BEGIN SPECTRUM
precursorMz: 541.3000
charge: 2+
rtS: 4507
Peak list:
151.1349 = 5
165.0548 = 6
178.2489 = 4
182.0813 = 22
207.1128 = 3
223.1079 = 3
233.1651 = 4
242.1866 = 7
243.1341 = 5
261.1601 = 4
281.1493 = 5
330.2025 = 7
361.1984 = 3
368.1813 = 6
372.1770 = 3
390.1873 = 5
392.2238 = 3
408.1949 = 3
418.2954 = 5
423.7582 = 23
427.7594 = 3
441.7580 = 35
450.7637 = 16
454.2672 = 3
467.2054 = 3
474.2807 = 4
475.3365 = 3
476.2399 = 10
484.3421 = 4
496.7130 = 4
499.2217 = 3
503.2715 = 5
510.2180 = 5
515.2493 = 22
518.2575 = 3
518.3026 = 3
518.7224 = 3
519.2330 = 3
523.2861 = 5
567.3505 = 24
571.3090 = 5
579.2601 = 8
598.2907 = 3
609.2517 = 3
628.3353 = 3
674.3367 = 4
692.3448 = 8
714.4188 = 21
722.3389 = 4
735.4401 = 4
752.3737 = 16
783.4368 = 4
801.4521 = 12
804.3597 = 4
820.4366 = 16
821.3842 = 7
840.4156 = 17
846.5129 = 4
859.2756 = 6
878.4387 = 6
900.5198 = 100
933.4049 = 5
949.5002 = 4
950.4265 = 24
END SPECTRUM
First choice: KLPDIFSVY, 99%
Theoretical neutral mass: 1080.5855 Da
Matched intensity: 54%
Bonds covered: 6 of 8
Source protein: E3 ubiquitin-protein ligase TRIP12 (TRIP12, Q14669)
Location: 912-920
Observed mass: 1080.585 Da
Order taken from the database: K1-L2, P3-D4
Peak annotations: 182.0813 = y1 | 281.1493 = y2 | 368.1813 = y3 | 515.2493 = y4 | 628.3353 = y5 | 840.4156 = y7 | 242.1866 = b2 | 454.2672 = b4 | 567.3505 = b5 | 714.4188 = b6 | 801.4521 = b7 | 900.5198 = b8 | 450.7637 = b8(2+) | 783.4368 = b7-H2O | 392.2238 = b7-H2O(2+) | 441.7580 = b8-H2O(2+) | 233.1651 = internal-IF-CO | 261.1601 = internal-IF

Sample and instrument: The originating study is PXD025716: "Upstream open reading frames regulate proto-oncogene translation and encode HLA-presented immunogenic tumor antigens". This one is from Homo sapiens. Sample details: material: CD34-enriched hematopoietic progenitor cells from mobilized blood; clinical group: benign (no hematological malignancy); extract: HLA class I peptides (W6/32 immunoaffinity); method: nano-LC-MS/MS, Orbitrap Fusion Lumos, CID, positive. Digestion enzyme: none used. Fragmentation type: CID.